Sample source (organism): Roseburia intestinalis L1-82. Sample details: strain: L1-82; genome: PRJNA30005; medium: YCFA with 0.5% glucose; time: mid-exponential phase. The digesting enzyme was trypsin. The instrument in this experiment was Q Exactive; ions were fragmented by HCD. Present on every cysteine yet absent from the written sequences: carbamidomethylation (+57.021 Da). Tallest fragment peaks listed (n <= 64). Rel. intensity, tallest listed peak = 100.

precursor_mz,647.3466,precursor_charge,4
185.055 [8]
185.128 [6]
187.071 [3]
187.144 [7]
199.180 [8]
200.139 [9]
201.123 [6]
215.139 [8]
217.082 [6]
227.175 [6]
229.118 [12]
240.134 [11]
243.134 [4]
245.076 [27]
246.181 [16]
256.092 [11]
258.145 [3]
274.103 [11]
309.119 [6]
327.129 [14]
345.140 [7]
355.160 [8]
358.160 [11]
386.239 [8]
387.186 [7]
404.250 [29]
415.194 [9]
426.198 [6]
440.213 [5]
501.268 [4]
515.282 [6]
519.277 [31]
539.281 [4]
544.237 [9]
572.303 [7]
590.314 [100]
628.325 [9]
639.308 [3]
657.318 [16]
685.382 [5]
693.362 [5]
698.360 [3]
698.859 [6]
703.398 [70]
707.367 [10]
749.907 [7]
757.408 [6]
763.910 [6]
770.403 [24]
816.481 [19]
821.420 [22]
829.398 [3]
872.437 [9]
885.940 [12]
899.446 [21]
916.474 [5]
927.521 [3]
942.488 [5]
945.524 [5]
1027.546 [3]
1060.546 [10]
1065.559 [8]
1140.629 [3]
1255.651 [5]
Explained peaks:
246.181 y2+ +VK
404.250 y4+ +GT
519.277 y5+ +D
590.314 y6+ +A
703.398 y7+ +L
816.481 y8+ +L
945.524 y9+ +E
1060.546 y10+ +D
415.194 b4+
544.237 b5+ +E
657.318 b6+ +L
770.403 b7+ +I
899.446 b8+ +E
1027.546 b9+ +K
1140.629 b10+ +L
1255.651 b11+ +N(deam)
628.325 b11++
707.367 b13++ +SA
763.910 b14++ +I
821.420 b15++ +D
885.940 b16++ +E
942.488 b17++ +L
386.239 y4-H2O+
501.268 y5-H2O+
572.303 y6-H2O+
685.382 y7-H2O+
927.521 y9-H2O+
639.308 b6-H2O+
698.360 b13-H2O++
185.128 internal-AI
187.071 internal-AD
199.180 internal-LI-CO
201.123 internal-TV
215.139 internal-EL-CO
217.082 internal-DE-CO
227.175 internal-LI
229.118 internal-LN(deam)
240.134 internal-EK-H2O
243.134 internal-EL
245.076 internal-DE
256.092 internal-N(deam)SA-H2O
258.145 internal-EK
274.103 internal-N(deam)SA
345.140 internal-ADGT
358.160 internal-DEL
387.186 internal-LN(deam)SA
Assignment: KGNDELIEKLN(deam)SAIDELLADGTVK, high
Formula: C111H188N28O42
Calculated monoisotopic mass: 2585.3436 Da
Error: +5.3 ppm
Matched intensity: 83%
Bond coverage: 17 of 23
Protein's organism: Roseburia intestinalis
Measured neutral mass: 2585.357 Da